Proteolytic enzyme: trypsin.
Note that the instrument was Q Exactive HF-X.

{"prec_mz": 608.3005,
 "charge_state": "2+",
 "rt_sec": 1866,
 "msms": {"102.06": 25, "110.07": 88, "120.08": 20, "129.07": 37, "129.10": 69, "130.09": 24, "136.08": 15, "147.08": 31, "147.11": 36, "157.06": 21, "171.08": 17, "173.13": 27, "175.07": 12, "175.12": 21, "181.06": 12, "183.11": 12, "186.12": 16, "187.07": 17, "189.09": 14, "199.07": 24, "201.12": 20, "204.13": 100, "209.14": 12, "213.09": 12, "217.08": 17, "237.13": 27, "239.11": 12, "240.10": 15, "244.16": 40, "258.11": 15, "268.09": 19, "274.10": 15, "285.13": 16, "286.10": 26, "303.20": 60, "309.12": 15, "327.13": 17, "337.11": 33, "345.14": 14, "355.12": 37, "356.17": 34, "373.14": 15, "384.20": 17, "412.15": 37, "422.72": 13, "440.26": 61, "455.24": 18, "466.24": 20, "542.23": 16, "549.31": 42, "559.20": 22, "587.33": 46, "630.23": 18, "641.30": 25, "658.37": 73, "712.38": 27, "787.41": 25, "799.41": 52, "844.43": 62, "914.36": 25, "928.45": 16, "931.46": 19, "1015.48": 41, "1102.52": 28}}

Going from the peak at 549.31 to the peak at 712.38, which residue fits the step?
The spacing of 163.07 matches tyrosine (Y), whose residue mass is 163.06.

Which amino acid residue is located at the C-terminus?
R, that is, arginine.

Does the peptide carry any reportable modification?
None to report.

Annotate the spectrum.
* 175.12 = y1
* 549.31 = y5
* 712.38 = y6
* 799.41 = y7
* 928.45 = y8
* 1015.48 = y9
* 1102.52 = y10
* 201.12 = b2
* 183.11 = b2-H2O
* 173.13 = a2
* 102.06 = immonium E
* 120.08 = immonium F
* 136.08 = immonium Y

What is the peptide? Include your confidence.
1) LSSESYGFVAR (confidence 0.99)

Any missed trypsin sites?
Zero.

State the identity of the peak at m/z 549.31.
Ion: y5. m/z: 549.31. Corresponds to the last 5 residues (GFVAR), charge 1+.